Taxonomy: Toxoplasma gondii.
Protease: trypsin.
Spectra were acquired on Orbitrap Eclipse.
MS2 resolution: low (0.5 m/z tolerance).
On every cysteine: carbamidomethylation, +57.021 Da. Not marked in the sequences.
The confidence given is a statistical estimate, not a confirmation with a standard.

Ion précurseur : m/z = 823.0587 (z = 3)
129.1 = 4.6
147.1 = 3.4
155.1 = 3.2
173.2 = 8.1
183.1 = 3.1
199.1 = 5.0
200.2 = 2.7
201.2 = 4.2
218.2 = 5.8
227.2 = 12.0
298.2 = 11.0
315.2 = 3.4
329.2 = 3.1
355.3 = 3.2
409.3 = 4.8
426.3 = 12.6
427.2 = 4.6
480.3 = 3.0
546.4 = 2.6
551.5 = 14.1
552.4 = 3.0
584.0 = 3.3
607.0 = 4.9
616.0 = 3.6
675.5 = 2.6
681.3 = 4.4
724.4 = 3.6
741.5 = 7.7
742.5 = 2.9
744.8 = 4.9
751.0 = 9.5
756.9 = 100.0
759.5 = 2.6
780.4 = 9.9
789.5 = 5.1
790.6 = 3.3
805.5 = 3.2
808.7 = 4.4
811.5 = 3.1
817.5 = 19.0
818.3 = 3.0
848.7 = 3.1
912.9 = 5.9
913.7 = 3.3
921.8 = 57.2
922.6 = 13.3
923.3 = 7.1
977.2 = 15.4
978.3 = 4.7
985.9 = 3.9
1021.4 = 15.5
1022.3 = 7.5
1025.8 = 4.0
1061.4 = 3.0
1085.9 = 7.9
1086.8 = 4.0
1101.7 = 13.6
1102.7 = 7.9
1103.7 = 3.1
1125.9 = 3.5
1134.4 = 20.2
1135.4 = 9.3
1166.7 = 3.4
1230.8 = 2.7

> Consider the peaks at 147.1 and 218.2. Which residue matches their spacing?
It works out to 71.1, which fits alanine (A) (residue mass 71.0).

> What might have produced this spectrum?
EAPEAQPEKQEEPSKNEAQEAK (prob. 0.99)

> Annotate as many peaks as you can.
y1 +K 147.1
y2 +A 218.2
y5 +AQE 546.4
y7 +NE 789.5
y10 +PSK 1101.7
y10++ 551.5
y11 +E 1230.8
y11++ 616.0
y14++ +KQE 808.7
y16++ +PE 921.8
y18++ +AQ 1021.4
y20++ +PE 1134.4
y21+++ +A 780.4
b3 +EAP 298.2
b19++ 1061.4
b4-H2O 409.3
b5-H2O 480.3
a2 173.2
b20+++ or y20-NH3+++ 751.0
parent-H2O+++ 817.5
y7 M+1 790.6
y10 M+1 1102.7